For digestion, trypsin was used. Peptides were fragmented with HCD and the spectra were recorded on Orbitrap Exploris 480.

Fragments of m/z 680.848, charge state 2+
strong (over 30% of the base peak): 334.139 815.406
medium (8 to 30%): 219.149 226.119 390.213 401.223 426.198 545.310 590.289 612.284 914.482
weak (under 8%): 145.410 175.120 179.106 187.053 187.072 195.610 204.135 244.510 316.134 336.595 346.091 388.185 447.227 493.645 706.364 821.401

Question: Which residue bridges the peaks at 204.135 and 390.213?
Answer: Measured gap 186.078 versus residue mass 186.079: a match to tryptophan (W).

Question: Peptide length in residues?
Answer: Number of residues: 12.

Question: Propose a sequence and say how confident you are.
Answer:
1) EGFLVPQAEWGK (prob. 99%)

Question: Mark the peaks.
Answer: 187.07: b2, 204.14: y2, 226.12: internal-PQ, 316.13: b3-H2O, 334.14: b3, 390.21: y3, 426.20: internal-PQAE, 447.23: b4, 590.29: y5, 815.41: y7, 914.48: y8

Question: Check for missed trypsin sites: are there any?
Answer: No site was missed.

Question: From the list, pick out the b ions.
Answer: b2, b3 and b4.

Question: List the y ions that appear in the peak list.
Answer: y2, y3, y5, y7 and y8.